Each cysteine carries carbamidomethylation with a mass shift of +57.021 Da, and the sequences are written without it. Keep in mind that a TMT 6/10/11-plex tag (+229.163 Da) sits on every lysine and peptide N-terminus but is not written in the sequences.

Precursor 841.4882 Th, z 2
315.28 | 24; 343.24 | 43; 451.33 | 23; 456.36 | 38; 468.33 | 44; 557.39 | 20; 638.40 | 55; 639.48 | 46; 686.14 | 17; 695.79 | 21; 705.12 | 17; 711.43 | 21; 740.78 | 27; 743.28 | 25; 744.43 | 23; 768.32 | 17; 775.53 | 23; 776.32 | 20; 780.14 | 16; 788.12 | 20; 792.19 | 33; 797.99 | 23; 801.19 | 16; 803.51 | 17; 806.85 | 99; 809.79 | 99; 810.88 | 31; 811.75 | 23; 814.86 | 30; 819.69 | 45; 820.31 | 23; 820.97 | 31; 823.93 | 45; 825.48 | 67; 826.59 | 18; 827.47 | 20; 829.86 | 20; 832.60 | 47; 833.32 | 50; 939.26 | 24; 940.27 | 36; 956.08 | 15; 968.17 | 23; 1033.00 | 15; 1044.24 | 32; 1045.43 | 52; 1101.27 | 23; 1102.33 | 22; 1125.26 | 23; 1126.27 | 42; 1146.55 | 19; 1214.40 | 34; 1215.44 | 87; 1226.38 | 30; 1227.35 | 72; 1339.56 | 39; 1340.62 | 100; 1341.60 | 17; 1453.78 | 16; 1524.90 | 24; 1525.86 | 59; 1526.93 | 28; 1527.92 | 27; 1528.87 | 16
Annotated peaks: a_1 = 315.28, b_1 = 343.24, y_4-NH3 = 451.33, b_2 = 456.36, y_4 = 468.33, b_3 = 557.39, y_6 = 638.40, b_5 = 743.28, parent-H2O++ = 832.60, parent-NH3++ = 833.32, y_12 = 1226.38, y_13 = 1339.56
ID: ILTGETAEGLPPVR
Chance of being right: 99%
PTMs: only the fixed ones
Formula: C72[13C]4H129N18[15N]O23
Calculated monoisotopic mass: 1680.9613 Da
Precursor error: +0.3 ppm
Intensity explained: 20%
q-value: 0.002
Measured neutral mass: 1680.962 Da
Specificity: one end was not made by the enzyme
Residues the ladder does not order: G4-E5, T6-E8, G9-L10, P11-R14

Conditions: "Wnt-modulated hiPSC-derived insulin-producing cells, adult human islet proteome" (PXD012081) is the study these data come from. The sample material stems from Homo sapiens. The sample: run type: fraction series; material: hiPSC-derived pancreatic endocrine cells and adult pancreatic islets (mixed in TMT pool); extract: basic pH reversed-phase peptide fraction. Digestion: trypsin. Measured on Orbitrap Fusion (CID). The fragment scans are low resolution (about ±0.5 m/z).